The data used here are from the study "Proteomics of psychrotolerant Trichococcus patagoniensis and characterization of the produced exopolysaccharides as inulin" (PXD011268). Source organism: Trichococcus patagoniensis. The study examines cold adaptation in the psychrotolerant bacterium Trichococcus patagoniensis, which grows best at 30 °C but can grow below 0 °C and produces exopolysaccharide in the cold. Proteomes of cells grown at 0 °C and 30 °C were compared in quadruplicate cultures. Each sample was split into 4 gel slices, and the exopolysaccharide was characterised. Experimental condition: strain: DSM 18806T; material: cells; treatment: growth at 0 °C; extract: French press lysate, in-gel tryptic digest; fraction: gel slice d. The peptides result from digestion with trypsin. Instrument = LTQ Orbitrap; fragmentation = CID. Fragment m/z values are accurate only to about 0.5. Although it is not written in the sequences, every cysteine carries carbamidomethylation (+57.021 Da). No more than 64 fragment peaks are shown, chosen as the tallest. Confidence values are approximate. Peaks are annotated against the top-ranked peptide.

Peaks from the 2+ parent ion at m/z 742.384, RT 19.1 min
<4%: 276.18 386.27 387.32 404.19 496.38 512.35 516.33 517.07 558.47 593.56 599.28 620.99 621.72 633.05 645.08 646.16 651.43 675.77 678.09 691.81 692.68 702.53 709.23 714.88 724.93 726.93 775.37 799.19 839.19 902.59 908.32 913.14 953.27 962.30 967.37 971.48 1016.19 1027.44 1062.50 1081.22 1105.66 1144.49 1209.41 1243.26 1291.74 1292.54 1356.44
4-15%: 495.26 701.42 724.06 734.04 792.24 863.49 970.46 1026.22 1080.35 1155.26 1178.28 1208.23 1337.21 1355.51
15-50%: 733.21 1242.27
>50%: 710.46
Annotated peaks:
- 404.19: y3
- 517.07: y4
- 792.24: y6
- 863.49: y7
- 1026.22: y8
- 1155.26: y9
- 1242.27: y10
- 1355.51: y11
- 678.09: y11++
- 839.19: b7
- 967.37: b8
- 1080.35: b9
- 1208.23: b10
- 1062.50: b9-H2O
- 733.21: precursor-H2O++
- 1081.22: b9 M+1
- 1209.41: b10 M+1
- 1243.26: y10 M+1
- 1356.44: y11 M+1
Matches:
* KLSEYAM[+15.9949]QLQEK (prob. 0.99)
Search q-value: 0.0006
Protein's organism: Trichococcus patagoniensis
Measured neutral mass: 1482.753 Da
Stretches of unproven order: E11-K12